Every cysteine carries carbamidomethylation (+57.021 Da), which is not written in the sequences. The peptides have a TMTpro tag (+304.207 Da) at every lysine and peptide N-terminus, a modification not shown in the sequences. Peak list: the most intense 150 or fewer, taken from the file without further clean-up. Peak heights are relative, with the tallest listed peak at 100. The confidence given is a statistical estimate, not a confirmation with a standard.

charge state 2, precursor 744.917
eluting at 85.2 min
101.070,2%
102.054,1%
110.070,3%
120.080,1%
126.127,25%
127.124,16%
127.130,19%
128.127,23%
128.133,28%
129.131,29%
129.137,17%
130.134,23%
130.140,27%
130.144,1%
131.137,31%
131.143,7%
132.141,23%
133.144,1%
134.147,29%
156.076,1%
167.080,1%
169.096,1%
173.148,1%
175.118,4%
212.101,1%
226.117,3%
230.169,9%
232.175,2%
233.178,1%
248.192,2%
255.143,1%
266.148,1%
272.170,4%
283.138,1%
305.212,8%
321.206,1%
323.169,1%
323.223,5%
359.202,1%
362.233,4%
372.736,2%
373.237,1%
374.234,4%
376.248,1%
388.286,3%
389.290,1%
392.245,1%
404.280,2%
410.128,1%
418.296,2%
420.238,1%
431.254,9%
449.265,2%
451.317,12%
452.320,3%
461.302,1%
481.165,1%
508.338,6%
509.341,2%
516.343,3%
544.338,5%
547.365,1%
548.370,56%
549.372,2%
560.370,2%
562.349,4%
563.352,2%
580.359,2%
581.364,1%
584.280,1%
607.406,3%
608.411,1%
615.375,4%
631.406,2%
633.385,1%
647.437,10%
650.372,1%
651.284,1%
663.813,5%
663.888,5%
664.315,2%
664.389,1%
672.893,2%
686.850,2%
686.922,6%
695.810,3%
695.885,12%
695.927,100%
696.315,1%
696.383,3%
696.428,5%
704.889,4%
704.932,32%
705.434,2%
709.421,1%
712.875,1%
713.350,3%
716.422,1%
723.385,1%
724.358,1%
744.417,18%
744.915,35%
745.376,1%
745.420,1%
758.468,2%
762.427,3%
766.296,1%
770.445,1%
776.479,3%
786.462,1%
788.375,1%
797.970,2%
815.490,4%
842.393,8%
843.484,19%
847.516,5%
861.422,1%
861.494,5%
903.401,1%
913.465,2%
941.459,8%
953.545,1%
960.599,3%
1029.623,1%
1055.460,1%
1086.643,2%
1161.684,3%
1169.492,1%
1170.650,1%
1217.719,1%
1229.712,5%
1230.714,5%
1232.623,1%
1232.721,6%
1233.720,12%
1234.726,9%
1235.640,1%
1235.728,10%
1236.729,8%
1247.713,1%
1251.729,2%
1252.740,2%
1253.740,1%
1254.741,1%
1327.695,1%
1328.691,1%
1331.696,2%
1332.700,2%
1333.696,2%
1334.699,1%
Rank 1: GS[Phospho]LAEVPK (prob. 99%)
Elemental formula: C51[13C]14H112N11[15N]4O21P; Monoisotopic mass: 1487.8246 Da; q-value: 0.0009; Measured neutral mass: 1487.819 Da; Cleavage: one end was not made by the enzyme
Peak assignments: 451.317 y1, 548.370 y2, 647.437 y3, 776.479 y4, 847.516 y5, 960.599 y6, 362.233 b1, 713.350 b4, 842.393 b5, 941.459 b6, 758.468 y4-H2O, 1029.623 y7-H3PO4, 431.254 b2-H3PO4, 544.338 b3-H3PO4, 615.375 b4-H3PO4, 843.484 b6-H3PO4, 913.465 a6, 695.927 precursor-H3PO4(2+), 744.915 precursor(2+), 481.165 internal S[Phospho]LAE, 102.054 imm. E, 305.212 whole tag, 126.127 reporter ion, 127.124 reporter ion, 127.130 reporter ion, 128.127 reporter ion, 128.133 reporter ion, 129.131 reporter ion, 129.137 reporter ion, 130.134 reporter ion, 130.140 reporter ion, 130.144 reporter ion, 131.137 reporter ion, 131.143 reporter ion, 132.141 reporter ion, 133.144 reporter ion, 134.147 reporter ion, 452.320 y1 13C, 549.372 y2 13C, 696.428 precursor-H3PO4(2+) 13C, 745.420 precursor(2+) 13C

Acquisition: The sample: fraction: 6. Proteins were proteolysed with trypsin. Ions fragmented via HCD.